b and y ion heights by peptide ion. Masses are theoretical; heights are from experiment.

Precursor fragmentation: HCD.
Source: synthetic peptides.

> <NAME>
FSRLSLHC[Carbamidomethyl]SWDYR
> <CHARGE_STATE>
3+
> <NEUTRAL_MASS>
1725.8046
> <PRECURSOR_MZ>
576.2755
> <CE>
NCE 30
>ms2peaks
175.12		5 (y(1))
338.18		100 (y(2))
391.21		2 (b(3))
421.24		27 (b(7) 2+)
443.68		3 (y(6) 2+)
453.21		6 (y(3))
501.25		17 (b(8) 2+)
512.21		11 (y(7) 2+)
544.77		9 (b(9) 2+)
568.75		1 (y(8) 2+)
591.32		8 (b(5))
612.27		1 (y(9) 2+)
637.81		1 (b(10) 2+)
639.29		14 (y(4))
668.81		1 (y(10) 2+)
695.32		54 (b(11) 2+)
704.41		43 (b(6))
726.32		32 (y(5))
790.38		2 (y(12) 2+)
841.47		21 (b(7))
886.35		41 (y(6))
1023.41		1 (y(7))

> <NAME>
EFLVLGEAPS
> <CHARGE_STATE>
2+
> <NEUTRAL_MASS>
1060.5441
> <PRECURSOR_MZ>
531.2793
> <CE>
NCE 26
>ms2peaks
203.10		94 (y(2))
274.14		52 (y(3))
277.12		63 (b(2))
390.20		61 (b(3))
460.20		89 (y(5))
489.27		28 (b(4))
573.29		100 (y(6))
672.36		47 (y(7))
785.44		14 (y(8))
788.42		15 (b(7))
859.46		12 (b(8))

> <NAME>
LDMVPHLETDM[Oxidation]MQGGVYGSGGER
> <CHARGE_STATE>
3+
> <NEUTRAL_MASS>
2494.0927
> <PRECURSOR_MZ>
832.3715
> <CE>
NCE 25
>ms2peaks
459.23		8 (b(4))
505.24		8 (y(5))
533.75		9 (y(11) 2+)
562.26		50 (y(6))
599.27		6 (y(12) 2+)
649.79		24 (b(11) 2+)
725.32		100 (y(7))
779.34		28 (b(13) 2+)
807.85		11 (b(14) 2+)
824.39		31 (y(8))
836.36		24 (b(15) 2+)
881.41		40 (y(9))
885.90		9 (b(16) 2+)
938.43		93 (y(10))
1018.94		10 (y(19) 2+)
1066.49		12 (y(11))
1298.58		11 (b(11))
1429.62		13 (b(12))

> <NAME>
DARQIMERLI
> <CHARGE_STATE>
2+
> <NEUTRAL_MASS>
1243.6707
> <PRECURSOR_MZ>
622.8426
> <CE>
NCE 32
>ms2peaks
132.10		3 (y(1))
187.07		2 (b(2))
245.19		3 (y(2))
292.66		1 (b(5) 2+)
343.17		5 (b(3))
358.18		1 (b(6) 2+)
401.29		5 (y(3))
422.70		1 (b(7) 2+)
471.23		1 (b(4))
500.75		14 (b(8) 2+)
529.81		2 (y(8) 2+)
530.33		3 (y(4))
557.30		4 (b(9) 2+)
565.33		100 (y(9) 2+)
584.32		3 (b(5))
661.37		6 (y(5))
715.36		3 (b(6))
774.45		4 (y(6))
844.40		3 (b(7))
902.51		5 (y(7))

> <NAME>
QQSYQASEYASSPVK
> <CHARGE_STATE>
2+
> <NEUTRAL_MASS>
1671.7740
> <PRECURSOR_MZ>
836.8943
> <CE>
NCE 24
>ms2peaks
147.11		8 (y(1))
246.18		1 (y(2))
257.12		39 (b(2))
343.23		32 (y(3))
344.16		10 (b(3))
430.27		20 (y(4))
507.22		14 (b(4))
517.30		23 (y(5))
583.79		8 (y(11) 2+)
588.34		25 (y(6))
635.28		5 (b(5))
665.32		8 (y(12) 2+)
706.32		5 (b(6))
708.84		4 (y(13) 2+)
751.40		32 (y(7))
772.86		5 (y(14) 2+)
793.35		1 (b(7))
880.44		26 (y(8))
922.39		2 (b(8))
967.47		82 (y(9))
1038.51		100 (y(10))
1085.45		1 (b(9))
1156.49		2 (b(10))
1166.57		57 (y(11))
1243.52		2 (b(11))
1329.63		19 (y(12))
1416.66		62 (y(13))
1526.68		1 (b(14))
1544.72		1 (y(14))